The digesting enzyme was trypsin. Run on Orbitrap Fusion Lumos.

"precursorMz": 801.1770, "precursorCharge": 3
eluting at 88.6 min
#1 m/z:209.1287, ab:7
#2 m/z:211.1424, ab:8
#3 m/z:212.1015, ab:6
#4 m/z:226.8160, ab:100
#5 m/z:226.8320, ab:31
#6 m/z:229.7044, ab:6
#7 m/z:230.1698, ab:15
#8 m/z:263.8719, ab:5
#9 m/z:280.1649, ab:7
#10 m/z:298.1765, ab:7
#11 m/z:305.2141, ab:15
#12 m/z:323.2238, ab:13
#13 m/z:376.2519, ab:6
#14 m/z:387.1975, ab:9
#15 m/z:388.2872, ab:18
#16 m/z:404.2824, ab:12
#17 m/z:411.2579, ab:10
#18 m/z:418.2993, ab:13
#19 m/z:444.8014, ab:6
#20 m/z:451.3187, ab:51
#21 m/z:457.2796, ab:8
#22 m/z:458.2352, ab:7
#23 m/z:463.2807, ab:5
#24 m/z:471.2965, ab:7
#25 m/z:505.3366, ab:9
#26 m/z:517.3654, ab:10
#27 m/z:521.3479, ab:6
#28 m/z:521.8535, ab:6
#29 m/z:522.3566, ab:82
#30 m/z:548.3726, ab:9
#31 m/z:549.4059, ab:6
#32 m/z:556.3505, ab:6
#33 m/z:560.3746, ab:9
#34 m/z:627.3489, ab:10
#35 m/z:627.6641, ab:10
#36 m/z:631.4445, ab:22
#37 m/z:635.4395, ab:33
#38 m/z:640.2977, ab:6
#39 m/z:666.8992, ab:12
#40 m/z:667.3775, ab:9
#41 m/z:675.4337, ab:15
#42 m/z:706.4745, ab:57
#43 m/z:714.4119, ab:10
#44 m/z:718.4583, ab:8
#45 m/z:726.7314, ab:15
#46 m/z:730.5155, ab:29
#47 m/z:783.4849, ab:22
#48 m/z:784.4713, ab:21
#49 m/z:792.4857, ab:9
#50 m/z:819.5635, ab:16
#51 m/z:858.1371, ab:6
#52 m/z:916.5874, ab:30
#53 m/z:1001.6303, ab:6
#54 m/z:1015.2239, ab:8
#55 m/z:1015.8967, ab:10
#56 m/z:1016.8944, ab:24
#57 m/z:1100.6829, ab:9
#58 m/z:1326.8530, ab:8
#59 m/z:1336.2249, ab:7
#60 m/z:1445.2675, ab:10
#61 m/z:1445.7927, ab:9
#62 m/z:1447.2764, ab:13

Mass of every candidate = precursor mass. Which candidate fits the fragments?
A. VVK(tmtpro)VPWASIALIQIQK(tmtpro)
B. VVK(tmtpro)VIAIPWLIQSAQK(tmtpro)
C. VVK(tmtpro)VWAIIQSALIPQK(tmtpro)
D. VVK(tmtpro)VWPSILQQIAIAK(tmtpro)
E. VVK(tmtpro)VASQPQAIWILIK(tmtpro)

VVK(tmtpro)VWPSILQQIAIAK(tmtpro), option D. Number of matched b and y ions: 3 for A, 3 for B, 4 for C, 10 for D and 4 for E.

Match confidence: 99%
Annotation: 451.3187 -> y1; 522.3566 -> y2; 635.4395 -> y3; 706.4745 -> y4; 819.5635 -> y5; 631.4445 -> b3; 730.5155 -> b4; 916.5874 -> b5; 1100.6829 -> b7; 1326.8530 -> b9; 505.3366 -> y2-NH3; 783.4849 -> b11-NH3(2+); 280.1649 -> internal-PSI-H2O; 298.1765 -> internal-PSI; 411.2579 -> internal-PSIL; 667.3775 -> internal-PSILQQ; 718.4583 -> internal-K(tmtpro)VW; 305.2141 -> intact tag